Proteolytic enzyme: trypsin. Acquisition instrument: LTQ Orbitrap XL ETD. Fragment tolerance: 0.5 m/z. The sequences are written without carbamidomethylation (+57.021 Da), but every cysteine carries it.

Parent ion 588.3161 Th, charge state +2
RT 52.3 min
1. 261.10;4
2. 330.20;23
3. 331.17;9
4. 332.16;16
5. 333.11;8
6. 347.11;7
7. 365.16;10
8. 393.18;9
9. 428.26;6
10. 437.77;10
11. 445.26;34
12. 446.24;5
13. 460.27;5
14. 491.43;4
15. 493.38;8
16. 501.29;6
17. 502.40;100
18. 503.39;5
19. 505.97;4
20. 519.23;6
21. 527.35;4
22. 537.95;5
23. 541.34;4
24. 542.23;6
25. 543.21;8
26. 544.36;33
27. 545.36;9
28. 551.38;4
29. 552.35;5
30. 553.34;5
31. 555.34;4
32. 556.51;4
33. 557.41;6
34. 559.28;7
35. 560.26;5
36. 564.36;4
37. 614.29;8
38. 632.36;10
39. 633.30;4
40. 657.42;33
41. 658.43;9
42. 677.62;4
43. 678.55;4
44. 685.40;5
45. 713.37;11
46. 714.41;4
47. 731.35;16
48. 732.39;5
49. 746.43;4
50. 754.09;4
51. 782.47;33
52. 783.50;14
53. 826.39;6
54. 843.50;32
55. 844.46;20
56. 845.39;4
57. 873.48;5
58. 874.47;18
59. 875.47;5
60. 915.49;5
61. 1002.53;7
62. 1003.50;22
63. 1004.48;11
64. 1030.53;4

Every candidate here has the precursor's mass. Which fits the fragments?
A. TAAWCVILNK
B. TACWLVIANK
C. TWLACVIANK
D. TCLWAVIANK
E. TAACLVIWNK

The peptide is TACWLVIANK (B). Matched b and y ions per candidate: 6 for A, 14 for B, 9 for C, 9 for D and 7 for E.

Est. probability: 0.99
Annotated peaks: y2 at 261.10 | y3 at 332.16 | y4 at 445.26 | y5 at 544.36 | y6 at 657.42 | y7 at 843.50 | y8 at 1003.50 | y8 2+ at 502.40 | b3 at 333.11 | b4 at 519.23 | b5 at 632.36 | b6 at 731.35 | b7 at 844.46 | b8 at 915.49 | y4-NH3 at 428.26 | y5-NH3 at 527.35 | b4-H2O at 501.29 | b5-H2O at 614.29 | b6-H2O at 713.37 | y4 iso1 at 446.24 | y5 iso1 at 545.36 | b5 iso1 at 633.30 | y6 iso1 at 658.43 | b6-H2O iso1 at 714.41 | b6 iso1 at 732.39 | b7 iso1 at 845.39 | y8 iso1 at 1004.48